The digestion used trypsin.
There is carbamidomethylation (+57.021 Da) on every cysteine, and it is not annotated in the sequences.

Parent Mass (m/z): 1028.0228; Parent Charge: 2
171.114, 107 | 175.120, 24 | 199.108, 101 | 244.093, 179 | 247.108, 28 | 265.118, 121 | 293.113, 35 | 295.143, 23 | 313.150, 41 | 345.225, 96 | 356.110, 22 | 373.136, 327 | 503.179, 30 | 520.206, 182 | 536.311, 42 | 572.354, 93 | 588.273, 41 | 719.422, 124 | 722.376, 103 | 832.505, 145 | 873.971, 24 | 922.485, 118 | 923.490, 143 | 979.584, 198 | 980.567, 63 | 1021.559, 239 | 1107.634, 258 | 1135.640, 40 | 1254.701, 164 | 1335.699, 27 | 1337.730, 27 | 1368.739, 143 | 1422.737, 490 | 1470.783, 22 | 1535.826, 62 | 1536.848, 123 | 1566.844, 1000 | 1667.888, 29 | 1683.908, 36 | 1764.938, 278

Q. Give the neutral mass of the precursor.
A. 2054.031 Da = 2 × (m/z − 1.00728).

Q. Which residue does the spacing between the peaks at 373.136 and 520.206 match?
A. Between the peaks lies a gap of 147.070, matching phenylalanine (F), for which the residue mass is 147.068.

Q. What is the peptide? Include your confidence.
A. DQEFISNSIVSLGEFIEK
Reliability: 99%
Close rivals: none

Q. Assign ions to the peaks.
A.
* 536.31 = y4
* 722.38 = y6 +GE
* 922.49 = y8 +SL
* 1021.56 = y9 +V
* 1335.70 = y12 +NSI
* 1422.74 = y13 +S
* 1535.83 = y14 +I
* 244.09 = b2 +DQ
* 373.14 = b3 +E
* 520.21 = b4 +F
* 356.11 = b3-NH3
* 503.18 = b4-NH3

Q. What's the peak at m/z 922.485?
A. The identity of the m/z 922.485 peak is y8: the last 8 residues (SLGEFIEK), charge 1+.